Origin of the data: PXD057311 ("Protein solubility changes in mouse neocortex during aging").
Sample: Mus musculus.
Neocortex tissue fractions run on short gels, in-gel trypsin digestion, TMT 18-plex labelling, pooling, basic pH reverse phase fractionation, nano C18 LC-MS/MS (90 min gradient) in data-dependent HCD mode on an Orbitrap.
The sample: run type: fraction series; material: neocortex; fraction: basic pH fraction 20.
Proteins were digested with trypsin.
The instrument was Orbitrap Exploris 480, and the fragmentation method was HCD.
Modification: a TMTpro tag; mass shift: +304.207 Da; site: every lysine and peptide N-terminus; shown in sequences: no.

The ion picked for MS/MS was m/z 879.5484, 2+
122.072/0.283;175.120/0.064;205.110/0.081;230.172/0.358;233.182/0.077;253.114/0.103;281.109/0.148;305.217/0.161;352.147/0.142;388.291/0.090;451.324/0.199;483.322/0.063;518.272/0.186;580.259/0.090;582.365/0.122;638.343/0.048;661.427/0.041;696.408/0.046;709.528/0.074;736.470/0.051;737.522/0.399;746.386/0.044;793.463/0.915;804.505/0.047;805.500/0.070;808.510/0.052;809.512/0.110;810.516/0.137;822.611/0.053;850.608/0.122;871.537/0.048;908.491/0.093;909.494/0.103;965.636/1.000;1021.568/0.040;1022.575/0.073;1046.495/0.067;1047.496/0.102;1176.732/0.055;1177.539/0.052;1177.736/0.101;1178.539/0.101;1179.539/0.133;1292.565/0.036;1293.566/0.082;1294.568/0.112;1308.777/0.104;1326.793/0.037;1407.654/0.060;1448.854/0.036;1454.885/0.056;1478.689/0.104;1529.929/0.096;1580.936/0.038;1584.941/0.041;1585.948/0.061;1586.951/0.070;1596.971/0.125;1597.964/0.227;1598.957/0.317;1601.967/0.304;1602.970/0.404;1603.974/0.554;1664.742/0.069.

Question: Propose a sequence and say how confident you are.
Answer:
* KIDPNMK - 99%

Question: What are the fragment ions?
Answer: [(305.217, "intact tag"), (451.324, "y1"), (582.365, "y2"), (696.408, "y3"), (709.528, "a1"), (737.522, "b1"), (793.463, "y4"), (822.611, "a2"), (850.608, "b2"), (908.491, "y5"), (909.494, "y5 isotope"), (965.636, "b3"), (1021.568, "y6"), (1176.732, "b5")]

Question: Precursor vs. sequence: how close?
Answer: With a calculated m/z of 879.5418, the error comes to +7.5 ppm.

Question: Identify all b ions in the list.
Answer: b1, b2, b3 and b5.